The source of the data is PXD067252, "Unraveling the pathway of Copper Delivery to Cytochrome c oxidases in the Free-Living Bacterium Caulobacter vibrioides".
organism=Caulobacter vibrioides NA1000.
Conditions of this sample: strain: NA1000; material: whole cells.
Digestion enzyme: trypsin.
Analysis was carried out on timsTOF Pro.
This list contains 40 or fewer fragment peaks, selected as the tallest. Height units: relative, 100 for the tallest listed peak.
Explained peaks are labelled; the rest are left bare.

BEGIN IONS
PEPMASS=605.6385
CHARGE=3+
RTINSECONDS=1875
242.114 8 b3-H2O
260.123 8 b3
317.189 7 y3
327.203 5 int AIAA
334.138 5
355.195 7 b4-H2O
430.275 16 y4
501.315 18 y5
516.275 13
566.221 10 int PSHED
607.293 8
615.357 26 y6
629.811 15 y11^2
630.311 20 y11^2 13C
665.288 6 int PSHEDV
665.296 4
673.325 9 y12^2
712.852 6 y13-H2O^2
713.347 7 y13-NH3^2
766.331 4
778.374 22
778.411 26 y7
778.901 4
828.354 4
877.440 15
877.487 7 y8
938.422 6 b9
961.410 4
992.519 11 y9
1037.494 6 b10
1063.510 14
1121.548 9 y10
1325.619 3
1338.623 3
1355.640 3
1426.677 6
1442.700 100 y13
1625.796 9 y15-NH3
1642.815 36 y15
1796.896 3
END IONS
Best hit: TASIPSHEDVYNAIAAR
Match confidence: near certain
Mods: none; Elemental formula: C78H123N23O27; Monoisotopic mass: 1813.8959 Da; Matched intensity: 77%; Backbone bonds with an ion: 13 of 16; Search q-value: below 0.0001; From protein: GntR-family transcriptional regulator (CCNA_00824, A0A0H3C5M5); Precursor neutral mass: 1813.894 Da; Stretches of unproven order: T1-A2, A15-R17
Probable second peptide in the scan: FGEVFDPNTGK, 2+, precursor 605.79. Ions: 334.138 (b3), 516.275 (y5), 778.374 (y7), 877.440 (y8), 1063.510 (y10)